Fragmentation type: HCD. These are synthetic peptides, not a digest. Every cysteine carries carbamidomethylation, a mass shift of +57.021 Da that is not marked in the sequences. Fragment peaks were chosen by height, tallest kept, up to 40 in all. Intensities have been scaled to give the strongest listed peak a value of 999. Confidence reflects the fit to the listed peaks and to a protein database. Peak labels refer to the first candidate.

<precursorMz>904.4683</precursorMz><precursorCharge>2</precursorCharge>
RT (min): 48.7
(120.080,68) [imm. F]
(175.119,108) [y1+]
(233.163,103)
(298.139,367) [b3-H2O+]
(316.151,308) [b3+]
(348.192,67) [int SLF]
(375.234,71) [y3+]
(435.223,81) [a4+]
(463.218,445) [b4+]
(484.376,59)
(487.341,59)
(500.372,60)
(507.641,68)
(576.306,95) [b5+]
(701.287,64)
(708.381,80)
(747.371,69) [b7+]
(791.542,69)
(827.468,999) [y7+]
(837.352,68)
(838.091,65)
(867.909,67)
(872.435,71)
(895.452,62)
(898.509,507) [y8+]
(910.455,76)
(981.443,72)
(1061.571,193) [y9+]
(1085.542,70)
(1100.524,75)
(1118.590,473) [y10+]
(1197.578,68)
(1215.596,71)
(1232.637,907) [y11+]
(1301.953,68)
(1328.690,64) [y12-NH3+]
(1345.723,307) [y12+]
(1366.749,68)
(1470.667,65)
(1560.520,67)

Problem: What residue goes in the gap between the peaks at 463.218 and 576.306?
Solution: The gap amounts to 113.088; the matching residue is leucine or isoleucine (L/I) at residue mass 113.084.

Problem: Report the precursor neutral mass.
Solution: Applying (m/z − 1.00728) × 2 yields 1806.922 Da.

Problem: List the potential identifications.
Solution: DSLFINGYAPQNLSIR
Posterior probability: 99%

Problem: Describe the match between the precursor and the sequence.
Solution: The mass error is -2.4 ppm, as the calculated m/z is 904.4705.

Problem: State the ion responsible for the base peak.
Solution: The peak at m/z 827.468 belongs to y7+, i.e. the last 7 residues (PQNLSIR), charge 1+.